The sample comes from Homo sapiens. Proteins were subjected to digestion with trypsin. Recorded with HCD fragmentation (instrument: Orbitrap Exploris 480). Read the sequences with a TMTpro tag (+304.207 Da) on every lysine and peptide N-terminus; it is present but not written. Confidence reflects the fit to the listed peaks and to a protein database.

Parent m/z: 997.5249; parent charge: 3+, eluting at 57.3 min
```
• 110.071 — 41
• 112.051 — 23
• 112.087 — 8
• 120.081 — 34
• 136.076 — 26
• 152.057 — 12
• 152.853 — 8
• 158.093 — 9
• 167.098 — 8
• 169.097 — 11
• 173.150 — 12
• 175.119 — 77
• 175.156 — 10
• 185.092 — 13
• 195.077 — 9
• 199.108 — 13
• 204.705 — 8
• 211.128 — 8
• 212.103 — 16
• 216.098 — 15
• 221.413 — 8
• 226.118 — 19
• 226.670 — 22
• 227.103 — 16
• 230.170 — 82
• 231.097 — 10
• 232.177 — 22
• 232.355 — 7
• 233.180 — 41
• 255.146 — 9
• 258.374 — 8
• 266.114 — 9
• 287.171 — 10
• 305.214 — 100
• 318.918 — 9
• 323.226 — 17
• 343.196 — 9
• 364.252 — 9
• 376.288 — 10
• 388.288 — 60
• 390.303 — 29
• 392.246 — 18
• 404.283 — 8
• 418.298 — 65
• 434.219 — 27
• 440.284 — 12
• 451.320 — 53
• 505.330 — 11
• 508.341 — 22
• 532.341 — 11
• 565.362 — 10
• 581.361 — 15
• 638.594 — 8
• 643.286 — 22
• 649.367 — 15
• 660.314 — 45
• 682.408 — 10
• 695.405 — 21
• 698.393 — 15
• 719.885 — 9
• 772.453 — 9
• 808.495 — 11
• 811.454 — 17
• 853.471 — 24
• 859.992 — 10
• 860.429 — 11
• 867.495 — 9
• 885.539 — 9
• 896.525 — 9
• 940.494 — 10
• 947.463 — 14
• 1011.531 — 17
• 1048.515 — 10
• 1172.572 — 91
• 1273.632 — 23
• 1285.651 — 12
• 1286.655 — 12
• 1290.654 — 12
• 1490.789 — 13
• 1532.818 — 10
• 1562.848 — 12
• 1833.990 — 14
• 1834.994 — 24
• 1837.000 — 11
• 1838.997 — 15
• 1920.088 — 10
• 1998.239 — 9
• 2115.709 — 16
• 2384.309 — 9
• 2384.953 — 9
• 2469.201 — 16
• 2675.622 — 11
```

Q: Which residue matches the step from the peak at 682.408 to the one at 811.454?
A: The gap is 129.046, which matches glutamate (E), residue mass 129.043.

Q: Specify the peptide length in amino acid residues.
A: Residue count: 20.

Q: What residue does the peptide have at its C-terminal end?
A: R, arginine.

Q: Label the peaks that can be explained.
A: 175.119 [y1 +R]; 434.219 [y3 +MQ]; 660.314 [y5 +PE]; 860.429 [y7 +TV]; 947.463 [y8 +S]; 1172.572 [y10 +PQ]; 1285.651 [y11 +L]; 418.298 [b1 +L]; 581.361 [b2 +Y]; 682.408 [b3 +T]; 811.454 [b4 +E]; 940.494 [b5 +E]; 1011.531 [b6 +A]; 1273.632 [b8 +FD]; 853.471 [b9²⁺ +K]; 158.093 [y1-NH3]; 643.286 [y5-NH3]; 390.303 [a1]; 695.405 [internal FDK]; 112.087 [Imm-R-NH3]; 120.081 [Imm-F]; 136.076 [Imm-Y]; 305.214 [whole tag]; 1286.655 [y11 M+1]

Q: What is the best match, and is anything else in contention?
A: LYTEEAFDKLPQSTVPEMQR
Match confidence: 0.99

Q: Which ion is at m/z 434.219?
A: m/z 434.219 is identified as y3, representing the last 3 residues (MQR), charge 1+.

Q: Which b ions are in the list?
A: b1, b2, b3, b4, b5, b6, b8 and b9.

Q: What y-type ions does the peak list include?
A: y1, y3, y5, y7, y8, y10 and y11.